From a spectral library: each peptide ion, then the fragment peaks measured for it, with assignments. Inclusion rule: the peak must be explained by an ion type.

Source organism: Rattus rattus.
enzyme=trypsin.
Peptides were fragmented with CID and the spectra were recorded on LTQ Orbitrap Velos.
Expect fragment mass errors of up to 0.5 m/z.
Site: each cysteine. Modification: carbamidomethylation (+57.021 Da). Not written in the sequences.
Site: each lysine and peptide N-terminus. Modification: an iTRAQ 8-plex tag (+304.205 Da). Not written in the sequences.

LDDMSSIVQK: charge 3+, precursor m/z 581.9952
290.29  14 <y2++>
339.86  13 <y3++>
396.40  10 <y4++>
451.38  86 <y1+>
452.37  12 <y1+ 13C>
477.36  35 <b6++>
524.88  16 <b7-H2O++>
533.86  100 <b7++>
561.35  4 <y2-H2O+>
661.53  3 <y3-NH3+>
678.50  49 <y3+>
679.50  13 <y3+ 13C>
791.58  19 <y4+>
792.60  7 <y4+ 13C>
848.44  5 <b5-H2O+>
953.51  48 <b6+>
954.48  16 <b6+ 13C>
1066.56  30 <b7+>
1067.52  14 <b7+ 13C>
1165.56  8 <b8+>
1166.60  5 <b8+ 13C>
ID confidence: probable

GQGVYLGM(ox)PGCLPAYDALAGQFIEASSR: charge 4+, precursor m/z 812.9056
349.28  14 <y3+>
420.30  21 <y4+>
490.27  30 <b2+>
547.33  9 <b3+>
549.29  24 <y5+>
550.20  7 <y5+ 13C>
564.05  22 <b8++>
646.29  61 <b4+>
647.40  19 <b4+ 13C>
662.45  21 <y6+>
663.42  8 <y6+ 13C>
848.80  13 <y16++>
861.69  16 <b14++>
905.26  11 <y17++>
922.59  27 <b6+>
923.64  18 <b6+ 13C>
937.57  12 <y8+>
979.62  25 <b7+>
980.62  12 <b7+ 13C>
994.54  36 <y9+>
1036.33  14 <b17++>
1062.37  100 <y20++>
1065.63  15 <y10+>
1092.78  7 <b18++>
1126.64  62 <b8+>
1127.66  31 <b8+ 13C>
1164.42  11 <y22++>
1553.79  10 <b12+>
1554.90  7 <b12+ 13C>
ID confidence: confident

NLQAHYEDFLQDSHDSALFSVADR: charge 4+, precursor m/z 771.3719
419.37  30 <b1+>
434.95  34 <b5++>
460.30  15 <y4+>
532.37  20 <b2+>
547.32  47 <y5+>
548.32  17 <y5+ 13C>
609.57  20 <y11++>
638.56  94 <b8++>
653.07  49 <y12++>
660.50  55 <b3+>
661.52  13 <b3+ 13C>
694.47  100 <y6+>
695.47  43 <y6+ 13C>
703.54  12 <a4+>
706.91  74 <b15+++>
712.14  76 <b9++>
731.50  90 <b4+>
732.58  30 <b4+ 13C>
736.04  43 <b16+++>
797.48  14 <b18+++>
807.53  65 <y7+>
808.61  30 <y7+ 13C>
832.79  23 <b11++>
868.53  21 <b5+>
878.59  40 <y8+>
879.57  18 <y8+ 13C>
890.25  82 <b12++>
904.81  18 <y16++>
933.78  23 <b13++>
961.99  12 <y17++>
965.58  81 <y9+>
966.58  46 <y9+ 13C>
1026.78  21 <y18++>
1080.56  81 <y10+>
1081.62  56 <y10+ 13C>
1138.89  13 <b17++>
1195.50  19 <b18++>
ID confidence: confident

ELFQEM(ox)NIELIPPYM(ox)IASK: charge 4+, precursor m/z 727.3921
451.37  6 <y1+>
538.33  14 <y2+>
539.34  3 <y2+ 13C>
547.38  4 <b2+>
609.37  9 <y3+>
610.40  2 <y3+ 13C>
614.03  100 <y8++>
663.58  56 <b8++>
670.57  13 <y9++>
694.45  4 <b3+>
784.66  34 <b10++>
791.66  23 <y11++>
822.58  4 <b4+>
823.58  2 <b4+ 13C>
841.22  35 <b11++>
951.53  3 <b5+>
952.51  2 <b5+ 13C>
1098.61  2 <b6+>
1099.55  1 <b6+ 13C>
1212.59  3 <b7+>
1213.56  1 <b7+ 13C>
1226.64  2 <y8+>
1227.76  1 <y8+ 13C>
1680.94  2 <b11+>
ID confidence: confident